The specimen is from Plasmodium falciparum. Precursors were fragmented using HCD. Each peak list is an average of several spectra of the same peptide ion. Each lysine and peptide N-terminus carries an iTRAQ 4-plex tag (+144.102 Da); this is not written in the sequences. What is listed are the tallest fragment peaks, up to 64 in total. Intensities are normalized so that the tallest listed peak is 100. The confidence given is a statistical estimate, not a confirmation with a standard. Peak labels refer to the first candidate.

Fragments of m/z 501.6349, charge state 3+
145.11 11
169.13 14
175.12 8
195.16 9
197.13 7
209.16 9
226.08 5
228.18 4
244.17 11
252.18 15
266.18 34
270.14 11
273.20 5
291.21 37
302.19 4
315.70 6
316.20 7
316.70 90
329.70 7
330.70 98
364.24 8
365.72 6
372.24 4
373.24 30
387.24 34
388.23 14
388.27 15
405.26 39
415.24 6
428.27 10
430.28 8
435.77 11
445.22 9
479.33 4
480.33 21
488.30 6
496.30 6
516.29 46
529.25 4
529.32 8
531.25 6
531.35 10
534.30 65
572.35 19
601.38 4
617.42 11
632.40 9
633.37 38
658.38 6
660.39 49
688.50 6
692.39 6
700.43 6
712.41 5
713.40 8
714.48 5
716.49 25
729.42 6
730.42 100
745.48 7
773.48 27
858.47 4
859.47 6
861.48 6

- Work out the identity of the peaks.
  291.21 = y1 +K, 405.26 = y2 +N, 534.30 = y3 +E, 633.37 = y4 +V, 730.42 = y5 +P, 365.72 = y5(2+), 209.16 = b1(2+) +K, 531.35 = b2 +N, 266.18 = b2(2+), 660.39 = b3 +E, 330.70 = b3(2+), 773.48 = b4 +I, 387.24 = b4(2+), 435.77 = b5(2+) +P, 273.20 = y1-18, 388.23 = y2-17, 516.29 = y3-18, 712.41 = y5-18, 713.40 = y5-17, 632.40 = a3, 745.48 = a4, 169.13 = PV-28 internal, 197.13 = PV internal, 145.11 = intact tag

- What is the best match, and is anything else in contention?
  KNEIPVENK [99%]

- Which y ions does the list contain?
  y1, y2, y3, y4 and y5.

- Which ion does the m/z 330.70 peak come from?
  The ion at m/z 330.70 is b3(2+), corresponding to the first 3 residues (KNE), charge 2+.

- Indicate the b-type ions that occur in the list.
  b1, b2, b3, b4 and b5.